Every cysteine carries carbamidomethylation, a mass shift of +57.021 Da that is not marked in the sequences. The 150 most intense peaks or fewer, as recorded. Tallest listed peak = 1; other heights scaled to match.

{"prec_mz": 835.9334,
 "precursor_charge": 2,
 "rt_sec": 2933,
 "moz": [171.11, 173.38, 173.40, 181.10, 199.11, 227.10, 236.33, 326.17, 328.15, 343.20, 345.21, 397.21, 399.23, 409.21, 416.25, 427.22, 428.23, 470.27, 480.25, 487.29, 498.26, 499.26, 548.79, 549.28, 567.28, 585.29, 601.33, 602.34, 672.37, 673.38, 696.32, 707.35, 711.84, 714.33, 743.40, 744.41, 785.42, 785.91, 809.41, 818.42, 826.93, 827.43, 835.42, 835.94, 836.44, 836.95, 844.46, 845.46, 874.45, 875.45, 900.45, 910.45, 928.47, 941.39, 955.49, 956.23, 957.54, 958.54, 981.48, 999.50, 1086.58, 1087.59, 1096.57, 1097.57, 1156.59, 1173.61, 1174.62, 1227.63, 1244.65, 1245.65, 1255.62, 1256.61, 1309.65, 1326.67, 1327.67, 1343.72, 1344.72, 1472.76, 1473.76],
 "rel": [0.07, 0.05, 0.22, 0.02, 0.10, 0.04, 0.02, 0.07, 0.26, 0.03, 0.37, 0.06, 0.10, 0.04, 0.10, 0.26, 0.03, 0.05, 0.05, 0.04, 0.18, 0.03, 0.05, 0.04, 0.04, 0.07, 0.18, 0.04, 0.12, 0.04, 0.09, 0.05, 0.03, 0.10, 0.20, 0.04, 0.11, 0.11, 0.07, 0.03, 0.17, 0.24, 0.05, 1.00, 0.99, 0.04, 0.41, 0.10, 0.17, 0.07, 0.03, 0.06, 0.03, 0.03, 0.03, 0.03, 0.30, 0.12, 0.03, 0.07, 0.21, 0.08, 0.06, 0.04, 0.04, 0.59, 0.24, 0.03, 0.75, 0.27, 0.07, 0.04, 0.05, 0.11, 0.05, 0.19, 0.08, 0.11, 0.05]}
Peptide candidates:
#1 TPEVASELTAANAAPTK	99%
Precursor error: -0.0 ppm | Explained intensity: 90% | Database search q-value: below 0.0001 | Protein match: Heme-binding protein A (hbpA, A0A0D8FTQ9) | Order taken from the database: P15-K17
Interpreted peaks:
171.11 a2
181.10 b2-H2O
199.11 b2
227.10 int. PE
326.17 int. PEV
328.15 b3
345.21 y3
397.21 int. PEVA
399.23 y4-NH3
409.21 b4-H2O
416.25 y4
427.22 b4
428.23 b4 isotope
470.27 y5-NH3
480.25 b5-H2O
487.29 y5
498.26 b5
499.26 b5 isotope
567.28 b6-H2O
585.29 b6
601.33 y6
602.34 y6 isotope
672.37 y7
673.38 y7 isotope
696.32 b7-H2O
714.33 b7
743.40 y8
744.41 y8 isotope
785.42 y16++
785.91 y16++ isotope
809.41 b8-H2O
826.93 precursor-H2O++
827.43 b8
835.94 precursor++
836.44 precursor++ isotope
836.95 precursor++ 2nd isotope
844.46 y9
845.46 y9 isotope
910.45 b9-H2O
928.47 b9
957.54 y10
958.54 y10 isotope
999.50 b10
1086.58 y11
1087.59 y11 isotope
1156.59 y12-NH3
1173.61 y12
1174.62 y12 isotope
1227.63 y13-NH3
1244.65 y13
1245.65 y13 isotope
1255.62 b13
1309.65 b14-NH3
1326.67 b14
1327.67 b14 isotope
1343.72 y14
1344.72 y14 isotope
1472.76 y15
1473.76 y15 isotope

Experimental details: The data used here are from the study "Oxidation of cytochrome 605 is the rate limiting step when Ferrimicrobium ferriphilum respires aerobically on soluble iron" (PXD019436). Sampled organism(s): Ferrimicrobium acidiphilum DSM 19497. The sample: run type: fraction series; strain: DSM 19497; material: cells; fraction: basic reverse phase fraction 01. Digested with trypsin. Fragmentation by HCD; spectra measured on Orbitrap Fusion.